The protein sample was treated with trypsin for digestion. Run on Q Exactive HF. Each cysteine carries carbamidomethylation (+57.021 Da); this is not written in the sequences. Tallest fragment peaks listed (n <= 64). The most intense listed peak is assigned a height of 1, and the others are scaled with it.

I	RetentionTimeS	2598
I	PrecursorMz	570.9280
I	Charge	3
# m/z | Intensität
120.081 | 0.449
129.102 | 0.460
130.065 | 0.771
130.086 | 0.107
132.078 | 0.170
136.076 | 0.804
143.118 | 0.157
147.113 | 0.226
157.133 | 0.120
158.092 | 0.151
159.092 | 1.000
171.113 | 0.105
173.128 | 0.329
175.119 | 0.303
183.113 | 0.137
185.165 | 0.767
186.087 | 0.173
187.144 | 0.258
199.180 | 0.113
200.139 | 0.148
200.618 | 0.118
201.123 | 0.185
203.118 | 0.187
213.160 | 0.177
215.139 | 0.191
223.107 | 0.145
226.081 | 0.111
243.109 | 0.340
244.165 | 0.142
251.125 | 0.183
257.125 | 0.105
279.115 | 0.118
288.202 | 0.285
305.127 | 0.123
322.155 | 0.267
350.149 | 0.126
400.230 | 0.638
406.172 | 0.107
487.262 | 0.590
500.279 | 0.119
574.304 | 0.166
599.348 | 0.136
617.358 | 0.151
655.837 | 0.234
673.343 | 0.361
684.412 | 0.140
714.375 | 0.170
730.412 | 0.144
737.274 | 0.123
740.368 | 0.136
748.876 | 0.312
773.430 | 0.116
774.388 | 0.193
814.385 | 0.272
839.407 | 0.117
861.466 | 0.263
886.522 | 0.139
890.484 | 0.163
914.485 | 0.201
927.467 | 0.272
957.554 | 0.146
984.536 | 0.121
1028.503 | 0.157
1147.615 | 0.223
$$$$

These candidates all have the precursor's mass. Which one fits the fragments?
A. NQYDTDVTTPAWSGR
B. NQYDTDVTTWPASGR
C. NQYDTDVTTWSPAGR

NQYDTDVTTWSPAGR, labeled C.

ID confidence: 99%
Peak labels: imm(Y) (136.076) | y1-NH3 (158.092) | imm(W) (159.092) | y1 (175.119) | y4^2 (200.618) | b2-NH3 (226.081) | b2 (243.109) | y4 (400.230) | b3 (406.172) | y5 (487.262) | y6 (673.343) | b6 (737.274) | y7 (774.388)